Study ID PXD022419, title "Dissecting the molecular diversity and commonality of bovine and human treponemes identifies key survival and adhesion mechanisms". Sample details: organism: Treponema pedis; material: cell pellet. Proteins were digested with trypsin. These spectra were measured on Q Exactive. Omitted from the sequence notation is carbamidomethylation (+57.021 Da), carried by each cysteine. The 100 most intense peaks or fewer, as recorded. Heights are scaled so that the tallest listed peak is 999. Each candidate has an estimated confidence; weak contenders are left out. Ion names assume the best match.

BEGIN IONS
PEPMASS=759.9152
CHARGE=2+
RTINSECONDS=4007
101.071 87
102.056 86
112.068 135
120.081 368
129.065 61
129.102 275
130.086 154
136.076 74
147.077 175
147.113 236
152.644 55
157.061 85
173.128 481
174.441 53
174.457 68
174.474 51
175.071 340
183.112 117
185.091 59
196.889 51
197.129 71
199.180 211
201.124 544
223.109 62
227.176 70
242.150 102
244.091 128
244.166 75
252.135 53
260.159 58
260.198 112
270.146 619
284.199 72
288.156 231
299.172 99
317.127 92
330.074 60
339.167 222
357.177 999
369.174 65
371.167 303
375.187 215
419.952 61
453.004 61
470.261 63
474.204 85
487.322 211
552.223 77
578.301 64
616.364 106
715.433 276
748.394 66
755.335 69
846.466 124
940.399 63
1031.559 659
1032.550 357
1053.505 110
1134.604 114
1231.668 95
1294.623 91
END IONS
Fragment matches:
mz,ion
147.113,y1 +K
260.198,y2 +I
487.322,y4 +NI
616.364,y5 +E
715.433,y6 +V
846.466,y7 +M
1031.559,y9 +GQ
1231.668,y11 +SI
175.071,b2 +SS
288.156,b3 +I
375.187,b4 +S
129.102,y1-H2O
130.086,y1-NH3
157.061,b2-H2O
270.146,b3-H2O
357.177,b4-H2O
470.261,b5-H2O
147.077,a2
260.159,a3
173.128,internal SI-CO
183.112,internal SI-H2O
199.180,internal II-CO
201.124,internal SI
227.176,internal II
244.091,internal EN
299.172,internal IGQ
317.127,internal GQM
474.204,internal MVEN
101.071,Q immonium
102.056,E immonium
Possible sequences:
  SSISIGQMVENIIK [very strong]
Mods: none; Elemental formula: C65H115N17O22S; Precursor mass error: +2.3 ppm; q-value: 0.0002; Protein: Methyl-accepting chemotaxis protein (TPE_0925, S6A3B7); Position in protein: 451-464; Stretches of unproven order: G6-Q7, N11-I12